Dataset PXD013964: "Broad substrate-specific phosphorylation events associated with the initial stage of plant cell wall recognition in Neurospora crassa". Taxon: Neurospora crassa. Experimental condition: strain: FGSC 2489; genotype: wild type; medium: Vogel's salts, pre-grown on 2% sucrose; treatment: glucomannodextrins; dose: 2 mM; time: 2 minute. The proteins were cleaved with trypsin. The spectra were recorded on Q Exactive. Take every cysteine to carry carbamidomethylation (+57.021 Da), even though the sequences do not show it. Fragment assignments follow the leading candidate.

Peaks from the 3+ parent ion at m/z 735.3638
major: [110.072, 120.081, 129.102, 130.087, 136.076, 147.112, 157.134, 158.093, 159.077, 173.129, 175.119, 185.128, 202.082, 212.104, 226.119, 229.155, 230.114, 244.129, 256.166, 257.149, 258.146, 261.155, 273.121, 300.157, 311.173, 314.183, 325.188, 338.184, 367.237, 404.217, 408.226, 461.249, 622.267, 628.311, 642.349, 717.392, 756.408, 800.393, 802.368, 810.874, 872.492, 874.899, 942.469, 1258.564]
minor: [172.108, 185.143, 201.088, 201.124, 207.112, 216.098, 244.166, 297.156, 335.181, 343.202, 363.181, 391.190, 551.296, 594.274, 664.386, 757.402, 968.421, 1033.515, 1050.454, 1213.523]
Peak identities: 147.112 -> y1 +K, 261.155 -> y2 +N, 408.226 -> y3 +F, 628.311 -> y5 +GY, 800.393 -> y7 +TA, 1258.564 -> y12, 810.874 -> y16++, 874.899 -> y18++ +GA, 185.128 -> b2 +LA, 256.166 -> b3 +A, 343.202 -> b4 +S, 129.102 -> y1-H2O, 130.087 -> y1-NH3, 244.129 -> y2-NH3, 391.190 -> y3-NH3, 802.368 -> y16-NH3++, 325.188 -> b4-H2O, 157.134 -> a2, 159.077 -> int AS, 173.129 -> int SI-CO, 201.088 -> int AE, 201.124 -> int SI, 202.082 -> int NS, 212.104 -> int AAS-H2O, 226.119 -> int GAP, 230.114 -> int AAS, 258.146 -> int SIG, 273.121 -> int NSA, 297.156 -> int APGA, 110.072 -> imm(H), 120.081 -> imm(F), 136.076 -> imm(Y)
Sequence: LAASIGAPGAHGNSAETAGYFNK
Conf.: near certain, 99%
Close rivals: nothing close
Share of listed intensity explained: 66%; Cleavages seen: 11 of 22; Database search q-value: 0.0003; From protein: Pre-mRNA-splicing factor (NCU07866, Q7SBU3)